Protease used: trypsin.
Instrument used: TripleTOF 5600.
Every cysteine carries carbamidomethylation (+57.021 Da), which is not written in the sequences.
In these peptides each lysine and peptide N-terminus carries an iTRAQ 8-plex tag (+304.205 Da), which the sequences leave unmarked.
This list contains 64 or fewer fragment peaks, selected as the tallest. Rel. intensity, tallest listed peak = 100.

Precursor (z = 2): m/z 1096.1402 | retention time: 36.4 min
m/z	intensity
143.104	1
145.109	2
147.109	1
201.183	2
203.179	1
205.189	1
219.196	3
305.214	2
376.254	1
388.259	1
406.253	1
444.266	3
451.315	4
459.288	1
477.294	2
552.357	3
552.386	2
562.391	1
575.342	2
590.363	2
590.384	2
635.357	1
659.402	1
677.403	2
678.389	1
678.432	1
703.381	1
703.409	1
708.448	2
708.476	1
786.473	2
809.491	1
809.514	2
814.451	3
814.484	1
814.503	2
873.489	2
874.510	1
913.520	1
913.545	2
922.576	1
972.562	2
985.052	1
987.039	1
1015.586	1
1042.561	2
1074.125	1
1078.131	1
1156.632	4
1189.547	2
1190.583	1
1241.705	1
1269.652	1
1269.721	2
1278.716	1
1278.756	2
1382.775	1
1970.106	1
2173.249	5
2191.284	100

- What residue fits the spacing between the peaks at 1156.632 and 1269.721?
  The step is 113.089; leucine or isoleucine (L/I) has residue mass 113.084 and matches it.

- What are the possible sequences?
  TALSHVENLITGVTK (firm)

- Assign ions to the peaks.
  {"305.214": "cleaved tag", "406.253": "b1", "451.315": "y1", "459.288": "b2-H2O", "477.294": "b2", "552.357": "y2", "562.391": "a3", "575.342": "y8(2+)", "590.384": "b3", "635.357": "b9(2+)", "659.402": "b4-H2O", "677.403": "b4", "708.448": "y4", "786.473": "a5", "809.514": "y5", "814.484": "b5", "913.545": "b6", "922.576": "y6", "1042.561": "b7", "1156.632": "b8", "1241.705": "a9", "1269.721": "b9", "1278.756": "y9", "1382.775": "b10", "2191.284": "p"}

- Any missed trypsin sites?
  No site was missed.